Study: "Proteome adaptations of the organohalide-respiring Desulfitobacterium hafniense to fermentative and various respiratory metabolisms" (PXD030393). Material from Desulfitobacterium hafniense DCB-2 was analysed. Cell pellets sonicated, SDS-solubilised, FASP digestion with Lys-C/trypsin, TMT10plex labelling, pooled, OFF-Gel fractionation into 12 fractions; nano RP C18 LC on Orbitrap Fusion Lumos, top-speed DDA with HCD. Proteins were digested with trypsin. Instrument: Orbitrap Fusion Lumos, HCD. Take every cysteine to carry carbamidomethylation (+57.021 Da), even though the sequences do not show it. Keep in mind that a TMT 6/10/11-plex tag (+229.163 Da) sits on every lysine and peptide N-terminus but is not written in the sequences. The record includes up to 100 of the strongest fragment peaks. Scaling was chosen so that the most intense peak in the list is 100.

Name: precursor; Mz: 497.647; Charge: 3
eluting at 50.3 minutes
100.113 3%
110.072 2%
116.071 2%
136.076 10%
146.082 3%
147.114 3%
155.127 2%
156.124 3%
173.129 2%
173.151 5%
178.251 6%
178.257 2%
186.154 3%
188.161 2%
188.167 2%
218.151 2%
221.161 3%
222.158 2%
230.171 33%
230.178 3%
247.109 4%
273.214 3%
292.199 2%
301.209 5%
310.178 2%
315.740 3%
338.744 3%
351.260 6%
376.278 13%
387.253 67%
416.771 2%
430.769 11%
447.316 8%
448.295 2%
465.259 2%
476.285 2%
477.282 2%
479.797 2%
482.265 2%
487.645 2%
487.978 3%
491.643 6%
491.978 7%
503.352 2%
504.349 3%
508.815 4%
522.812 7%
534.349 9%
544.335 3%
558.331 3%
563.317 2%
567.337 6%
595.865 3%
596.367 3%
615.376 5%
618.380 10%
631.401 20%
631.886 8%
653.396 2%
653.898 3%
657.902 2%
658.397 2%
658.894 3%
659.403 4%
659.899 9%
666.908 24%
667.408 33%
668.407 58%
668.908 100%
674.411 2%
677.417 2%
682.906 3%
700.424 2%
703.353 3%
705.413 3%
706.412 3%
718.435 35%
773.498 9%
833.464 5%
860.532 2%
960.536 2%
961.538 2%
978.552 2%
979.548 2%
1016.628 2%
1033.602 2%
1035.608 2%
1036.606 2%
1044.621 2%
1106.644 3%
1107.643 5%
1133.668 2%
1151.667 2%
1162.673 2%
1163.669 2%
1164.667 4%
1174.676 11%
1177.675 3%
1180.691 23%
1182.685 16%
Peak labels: 376.278 -> y1 | 447.316 -> y2 | 534.349 -> y3 | 631.401 -> y4 | 718.435 -> y5 | 833.464 -> y6 | 595.865 -> y7^2+ | 301.209 -> b1 | 773.498 -> b3 | 387.253 -> b3^2+ | 860.532 -> b4 | 430.769 -> b4^2+ | 1044.621 -> b6 | 522.812 -> b6^2+ | 558.331 -> b7^2+ | 700.424 -> y5-H2O | 273.214 -> a1 | 1016.628 -> a6 | 491.643 -> parent-H2O^3+ | 230.171 -> whole tag | 491.978 -> parent-H2O^3+ isotope | 596.367 -> y7^2+ isotope
ID: AKDSPSAK [99%]
Modified residues: only the fixed ones
Molecular formula: C57[13C]12H118N13[15N]3O19
Bond coverage: 7 of 7
Measured neutral mass: 1489.919 Da
Order not fixed by the main ion series: none